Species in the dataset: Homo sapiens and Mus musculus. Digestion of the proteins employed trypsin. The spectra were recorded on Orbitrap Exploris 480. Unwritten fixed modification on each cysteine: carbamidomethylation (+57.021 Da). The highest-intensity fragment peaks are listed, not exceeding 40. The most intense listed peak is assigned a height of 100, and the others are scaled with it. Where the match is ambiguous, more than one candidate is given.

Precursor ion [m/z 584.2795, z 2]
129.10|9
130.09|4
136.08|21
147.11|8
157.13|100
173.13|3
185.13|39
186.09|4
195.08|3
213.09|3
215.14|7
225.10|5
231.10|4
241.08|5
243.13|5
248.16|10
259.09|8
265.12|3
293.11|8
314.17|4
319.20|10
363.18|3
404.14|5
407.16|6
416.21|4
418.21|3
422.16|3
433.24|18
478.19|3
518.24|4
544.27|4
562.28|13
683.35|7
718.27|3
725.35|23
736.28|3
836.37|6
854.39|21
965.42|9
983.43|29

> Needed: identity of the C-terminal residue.
Lysine, written K.

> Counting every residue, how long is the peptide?
10 residues in total.

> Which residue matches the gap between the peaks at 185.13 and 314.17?
The gap equals 129.04 and corresponds to glutamate (E), which has a residue mass of 129.04.

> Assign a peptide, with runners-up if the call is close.
ALEEYENATK (very strong)

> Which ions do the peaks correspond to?
y1 (147.11), y2 (248.16), y3 (319.20), y4 (433.24), y5 (562.28), y6 (725.35), y6^2+ (363.18), y7 (854.39), y8 (983.43), b2 (185.13), b3 (314.17), y1-H2O (129.10), y1-NH3 (130.09), y4-NH3 (416.21), y5-H2O (544.27), y7-H2O (836.37), y8-H2O (965.42), a2 (157.13), int(NA) (186.09), int(LE-CO) (215.14), int(EE-CO) (231.10), int(EE-H2O) (241.08), int(LE) (243.13), int(EE) (259.09), int(EY-CO) (265.12), int(EY) (293.11), int(EEY-H2O) (404.14), int(YEN) (407.16), int(EEY) (422.16), int(YENA) (478.19), imm. Y (136.08)

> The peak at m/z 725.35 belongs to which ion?
m/z 725.35: y6, the last 6 residues (YENATK), charge 1+.